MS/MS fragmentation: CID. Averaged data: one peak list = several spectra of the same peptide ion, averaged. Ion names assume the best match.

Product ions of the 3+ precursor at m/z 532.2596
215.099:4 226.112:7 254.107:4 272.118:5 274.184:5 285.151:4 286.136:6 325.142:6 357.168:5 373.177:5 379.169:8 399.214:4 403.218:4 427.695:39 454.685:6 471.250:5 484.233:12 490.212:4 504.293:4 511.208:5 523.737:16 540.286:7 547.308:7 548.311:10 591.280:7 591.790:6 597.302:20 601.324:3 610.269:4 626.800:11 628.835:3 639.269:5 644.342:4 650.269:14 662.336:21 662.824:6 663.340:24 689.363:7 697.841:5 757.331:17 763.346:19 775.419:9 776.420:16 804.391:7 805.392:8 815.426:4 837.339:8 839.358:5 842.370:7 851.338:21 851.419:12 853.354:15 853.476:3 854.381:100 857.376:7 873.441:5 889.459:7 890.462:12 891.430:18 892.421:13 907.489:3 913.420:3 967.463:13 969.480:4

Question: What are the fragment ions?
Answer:
215.099	int(DV)
254.107	b3-H2O
272.118	b3
274.184	y2
285.151	int(AAAA)
286.136	int(ADV)
357.168	int(AADV)
379.169	y6^2
399.214	int(ADVL)
427.695	y7^2
484.233	y8^2
511.208	b6-H2O
540.286	y4
591.280	y10^2
591.790	y10^2 iso1
597.302	y5
610.269	b7-H2O
626.800	y11^2
697.841	y13^2
757.331	y6
854.381	y7
967.463	y8

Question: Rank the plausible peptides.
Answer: EAAAADVLPC(cam)GHEVR (near certain)

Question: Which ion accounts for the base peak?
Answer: m/z: 854.381 | Ion: y7 | Description: the last 7 residues (PCGHEVR), charge 1+

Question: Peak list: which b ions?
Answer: b3.